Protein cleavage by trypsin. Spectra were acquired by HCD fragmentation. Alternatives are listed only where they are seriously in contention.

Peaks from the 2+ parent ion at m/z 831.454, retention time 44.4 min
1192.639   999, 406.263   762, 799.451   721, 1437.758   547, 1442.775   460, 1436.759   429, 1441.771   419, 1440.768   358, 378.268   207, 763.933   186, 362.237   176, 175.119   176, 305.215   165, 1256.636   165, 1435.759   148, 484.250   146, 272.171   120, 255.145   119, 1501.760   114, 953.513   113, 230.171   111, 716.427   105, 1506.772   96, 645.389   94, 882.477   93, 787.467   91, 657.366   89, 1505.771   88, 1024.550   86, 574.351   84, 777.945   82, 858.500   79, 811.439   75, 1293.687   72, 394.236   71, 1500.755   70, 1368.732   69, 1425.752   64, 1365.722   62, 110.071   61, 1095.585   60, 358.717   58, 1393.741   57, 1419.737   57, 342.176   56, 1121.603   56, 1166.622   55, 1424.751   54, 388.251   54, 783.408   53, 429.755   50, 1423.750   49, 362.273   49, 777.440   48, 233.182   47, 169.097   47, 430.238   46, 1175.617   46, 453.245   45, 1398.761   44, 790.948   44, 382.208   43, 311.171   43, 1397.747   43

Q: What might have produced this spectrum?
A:
1. (tmtpro)-TPAAAAAM(ox)NLASPR (0.99)

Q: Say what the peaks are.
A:
1192.639,y13-CH4SO
406.263,b1
799.451,precursor-CH4SO²⁺
378.268,a1
175.119,y1
305.215,cleaved tag
1256.636,y13
272.171,y2
255.145,y2-NH3
953.513,y10-CH4SO
716.427,b5
645.389,b4
882.477,y9-CH4SO
787.467,b6
657.366,y6
1024.550,y11-CH4SO
574.351,b3
858.500,b7
811.439,y8-CH4SO
1095.585,y12-CH4SO
342.176,y3-NH3
430.238,y4
453.245,PAAAAA internal
382.208,PAAAA internal
311.171,PAAA internal

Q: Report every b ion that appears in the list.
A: b1, b3, b4, b5, b6 and b7.